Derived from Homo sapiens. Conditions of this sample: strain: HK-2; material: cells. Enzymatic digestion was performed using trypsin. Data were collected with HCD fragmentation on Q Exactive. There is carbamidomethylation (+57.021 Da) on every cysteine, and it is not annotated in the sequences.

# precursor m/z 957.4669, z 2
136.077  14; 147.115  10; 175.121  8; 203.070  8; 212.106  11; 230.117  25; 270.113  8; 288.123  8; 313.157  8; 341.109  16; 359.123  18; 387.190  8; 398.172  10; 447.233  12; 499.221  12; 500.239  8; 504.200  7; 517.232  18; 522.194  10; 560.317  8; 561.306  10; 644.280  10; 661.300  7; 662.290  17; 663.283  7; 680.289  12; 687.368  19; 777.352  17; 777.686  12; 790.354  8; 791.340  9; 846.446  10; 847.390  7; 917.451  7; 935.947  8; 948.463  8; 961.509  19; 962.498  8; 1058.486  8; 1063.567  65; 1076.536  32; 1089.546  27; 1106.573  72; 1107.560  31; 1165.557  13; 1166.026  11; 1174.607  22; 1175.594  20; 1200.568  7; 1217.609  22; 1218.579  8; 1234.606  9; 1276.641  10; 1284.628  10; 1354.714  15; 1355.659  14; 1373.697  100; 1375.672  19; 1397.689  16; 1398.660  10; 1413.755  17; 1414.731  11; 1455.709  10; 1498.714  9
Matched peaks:
m/z 147.115: y1+
m/z 561.306: y4+
m/z 846.446: y6+
m/z 1106.573: y8+
m/z 1234.606: y9+
m/z 1397.689: y10+
m/z 1498.714: y11+
m/z 288.123: b3+
m/z 517.232: b5+
m/z 680.289: b6+
m/z 1089.546: y8-NH3+
m/z 1217.609: y9-NH3+
m/z 270.113: b3-H2O+
m/z 398.172: b4-H2O+
m/z 499.221: b5-H2O+
m/z 662.290: b6-H2O+
m/z 948.463: p-H2O++
m/z 661.300: internal PYNK[Carbamyl]D
m/z 136.077: imm Y
Possible peptides:
- ADTQTYQPYNK[Carbamyl]DWIK	90%
Formula: C86H124N22O28
Calculated monoisotopic mass: 1912.8955 Da
Bonds covered: 8 of 14
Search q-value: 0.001
Observed mass: 1912.919 Da